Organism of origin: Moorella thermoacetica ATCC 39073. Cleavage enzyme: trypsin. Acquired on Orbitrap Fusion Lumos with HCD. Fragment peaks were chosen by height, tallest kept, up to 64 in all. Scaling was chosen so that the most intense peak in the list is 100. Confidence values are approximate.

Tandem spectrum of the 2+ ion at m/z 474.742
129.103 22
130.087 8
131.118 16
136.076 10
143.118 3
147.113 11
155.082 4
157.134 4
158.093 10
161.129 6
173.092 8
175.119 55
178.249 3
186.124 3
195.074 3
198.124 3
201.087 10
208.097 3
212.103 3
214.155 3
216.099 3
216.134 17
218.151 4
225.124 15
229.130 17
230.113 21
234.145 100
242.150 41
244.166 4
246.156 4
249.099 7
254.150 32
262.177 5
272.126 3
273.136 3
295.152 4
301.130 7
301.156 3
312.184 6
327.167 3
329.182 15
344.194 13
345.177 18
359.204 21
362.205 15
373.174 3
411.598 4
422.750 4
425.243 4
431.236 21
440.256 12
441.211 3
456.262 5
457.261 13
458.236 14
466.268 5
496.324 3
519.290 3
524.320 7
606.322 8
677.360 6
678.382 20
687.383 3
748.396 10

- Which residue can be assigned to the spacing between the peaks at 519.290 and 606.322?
  The difference is 87.032, which corresponds to serine (S), residue mass 87.032.

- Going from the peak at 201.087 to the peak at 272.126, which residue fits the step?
  Spacing 71.039 -> alanine (A), residue mass 71.037.

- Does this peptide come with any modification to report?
  No, nothing to report.

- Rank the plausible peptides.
  #1 AEAASSGTVR 99%

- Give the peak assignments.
  158.093	y1-NH3
173.092	a2
175.119	y1
201.087	b2
272.126	b3
295.152	y6-NH3²⁺
519.290	y5
606.322	y6
677.360	y7
748.396	y8